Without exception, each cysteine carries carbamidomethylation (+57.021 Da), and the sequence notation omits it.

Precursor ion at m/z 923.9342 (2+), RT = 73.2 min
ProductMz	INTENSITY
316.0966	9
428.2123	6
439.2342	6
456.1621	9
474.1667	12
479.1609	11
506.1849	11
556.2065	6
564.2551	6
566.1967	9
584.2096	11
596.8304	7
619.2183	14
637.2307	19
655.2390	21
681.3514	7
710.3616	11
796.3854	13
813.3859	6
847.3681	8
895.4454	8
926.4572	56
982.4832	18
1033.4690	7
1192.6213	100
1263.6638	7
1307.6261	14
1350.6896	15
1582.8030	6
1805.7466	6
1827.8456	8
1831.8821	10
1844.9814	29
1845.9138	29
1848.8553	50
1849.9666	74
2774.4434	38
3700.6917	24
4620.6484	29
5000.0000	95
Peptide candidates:
* DMSYSAPISVDIEYTR [near certain]
Formula: C80H123N19O29S; Calculated monoisotopic mass: 1845.8455 Da; Mass error: +4.5 ppm; Share of listed intensity explained: 34%; Neutral mass: 1845.854 Da; Order taken from the database: D1-Y4, P7-I8, I12-E13, Y14-R16
Assignments: b(3)-H2O (316.0966), y(3) (439.2342), b(4)-H2O (479.1609), a(5) (556.2065), b(5)-H2O (566.1967), b(5) (584.2096), b(6)-H2O (637.2307), b(6) (655.2390), y(5) (681.3514), y(6) (796.3854), b(8)-H2O (847.3681), y(7) (895.4454), y(8) (982.4832), b(10)-H2O (1033.4690), y(10) (1192.6213), y(11) (1263.6638), y(12) (1350.6896), y(14)-H2O (1582.8030)

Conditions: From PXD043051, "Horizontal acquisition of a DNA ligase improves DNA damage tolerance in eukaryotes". Species of origin: Adineta vaga. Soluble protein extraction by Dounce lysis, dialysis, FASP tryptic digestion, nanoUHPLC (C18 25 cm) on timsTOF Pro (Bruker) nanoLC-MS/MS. The sample was digested using trypsin. Instrument used: timsTOF Pro.